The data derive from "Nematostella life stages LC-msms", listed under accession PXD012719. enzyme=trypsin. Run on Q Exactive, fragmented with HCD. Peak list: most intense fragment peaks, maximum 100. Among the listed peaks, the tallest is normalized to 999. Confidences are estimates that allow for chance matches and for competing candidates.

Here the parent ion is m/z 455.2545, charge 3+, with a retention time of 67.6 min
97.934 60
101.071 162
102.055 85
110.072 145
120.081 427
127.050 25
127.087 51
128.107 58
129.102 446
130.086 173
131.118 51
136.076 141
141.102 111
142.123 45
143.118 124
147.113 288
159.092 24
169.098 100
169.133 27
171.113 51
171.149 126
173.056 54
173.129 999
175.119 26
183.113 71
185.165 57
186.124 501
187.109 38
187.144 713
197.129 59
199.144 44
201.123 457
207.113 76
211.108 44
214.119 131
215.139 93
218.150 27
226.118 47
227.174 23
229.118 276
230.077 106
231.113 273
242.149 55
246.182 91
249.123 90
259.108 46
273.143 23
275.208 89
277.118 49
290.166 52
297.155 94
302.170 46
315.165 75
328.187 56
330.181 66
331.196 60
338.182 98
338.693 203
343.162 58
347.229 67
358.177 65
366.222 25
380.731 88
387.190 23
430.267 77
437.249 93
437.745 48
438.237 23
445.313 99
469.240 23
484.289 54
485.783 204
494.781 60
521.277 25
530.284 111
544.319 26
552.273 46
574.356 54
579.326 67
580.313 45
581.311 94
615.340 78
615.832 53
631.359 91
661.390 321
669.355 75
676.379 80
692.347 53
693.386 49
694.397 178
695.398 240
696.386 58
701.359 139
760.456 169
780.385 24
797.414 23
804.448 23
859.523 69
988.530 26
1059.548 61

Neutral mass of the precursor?
With 1.00728 as the proton mass, (m/z − 1.00728) × 3 = 1362.742 Da.

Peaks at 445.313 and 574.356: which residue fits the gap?
The observed gap, 129.043, agrees with the residue mass of glutamate (E), 129.043.

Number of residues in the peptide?
Its length is 12 residues.

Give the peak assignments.
147.113: y_1+ +K
275.208: y_2+ +K
445.313: y_4+ +GI
574.356: y_5+ +E
661.390: y_6+ +S
331.196: y_6++
760.456: y_7+ +V
380.731: y_7++
859.523: y_8+ +V
430.267: y_8++
494.781: y_9++ +E
544.319: y_10++ +V
277.118: b_2+ +EF
129.102: y_1-H2O+
130.086: y_1-NH3+
485.783: y_9-H2O++
259.108: b_2-H2O+
358.177: b_3-H2O+
102.055: a_1+
249.123: a_2+
328.187: int(VEV)
120.081: imm. F

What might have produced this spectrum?
1. EFVEVVSEGIKK 99%

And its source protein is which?
Protein BRICK1 (NEMVEDRAFT_v1g187390, A7S9Z3), residues 16 to 27.

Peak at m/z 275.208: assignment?
The ion y_2+ accounts for m/z 275.208: the last 2 residues (KK), charge 1+.